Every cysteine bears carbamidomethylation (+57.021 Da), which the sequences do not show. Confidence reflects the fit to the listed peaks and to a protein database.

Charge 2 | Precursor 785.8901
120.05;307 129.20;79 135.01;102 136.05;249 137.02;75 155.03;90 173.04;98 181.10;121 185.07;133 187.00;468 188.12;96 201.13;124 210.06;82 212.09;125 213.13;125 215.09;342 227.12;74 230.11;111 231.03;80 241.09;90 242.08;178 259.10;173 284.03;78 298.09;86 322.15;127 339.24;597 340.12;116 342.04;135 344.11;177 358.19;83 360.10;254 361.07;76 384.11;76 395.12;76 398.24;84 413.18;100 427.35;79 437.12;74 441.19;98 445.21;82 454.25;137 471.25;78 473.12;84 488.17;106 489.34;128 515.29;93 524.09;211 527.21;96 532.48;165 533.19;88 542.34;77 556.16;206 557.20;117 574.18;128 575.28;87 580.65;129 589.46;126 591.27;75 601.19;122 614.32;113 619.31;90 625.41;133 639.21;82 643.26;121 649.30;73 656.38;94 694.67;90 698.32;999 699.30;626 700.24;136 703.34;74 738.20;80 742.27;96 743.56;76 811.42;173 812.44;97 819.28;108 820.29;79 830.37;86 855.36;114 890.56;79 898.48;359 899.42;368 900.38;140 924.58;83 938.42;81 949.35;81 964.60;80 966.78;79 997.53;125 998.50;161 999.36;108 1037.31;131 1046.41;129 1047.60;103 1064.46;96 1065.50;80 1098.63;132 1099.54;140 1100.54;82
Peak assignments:
- 155.03: y1
- 242.08: y2
- 339.24: y3
- 454.25: y4
- 601.19: y5
- 698.32: y6
- 811.42: y7
- 898.48: y8
- 997.53: y9
- 1098.63: y10
- 614.32: y11^2+
- 215.09: b2
- 344.11: b3
- 473.12: b4
- 574.18: b5
- 322.15: y3-NH3
- 437.12: y4-NH3
- 556.16: b5-H2O
- 742.27: b7-H2O
- 855.36: b8-H2O
- 1099.54: b10-H2O
- 187.00: a2
- 445.21: a4
- 120.05: imm F
- 812.44: y7 M+1
- 1100.54: b10-H2O M+1
Match: DVEETVSIPFDPSK[Label:13C(6)15N(2)] (firm, 99%)
PTMs: a heavy SILAC label on K14
Chemical formula: C63[13C]6H107N13[15N]2O26
Theoretical neutral mass: 1569.7654 Da
Backbone bonds with an ion: 12 of 13
Species: Saccharomyces cerevisiae
Residues whose order the peaks leave open: D1-V2

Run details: The sample was obtained from Saccharomyces cerevisiae. Chromatin pellets in 8 M urea, reduced/alkylated, Benzonase plus LysC then trypsin digestion, C18 desalting; 50 cm C18 nano-LC (nLC1000) on Orbitrap Fusion, HCD/EThcD fragmentation, ion-trap MS/MS, SILAC quantification. Sample conditions: material: chromatin fraction. Digest: trypsin. Instrument used: Orbitrap Fusion. Fragmentation used: HCD. Fragment masses are of low resolution, good to about 0.5 m/z.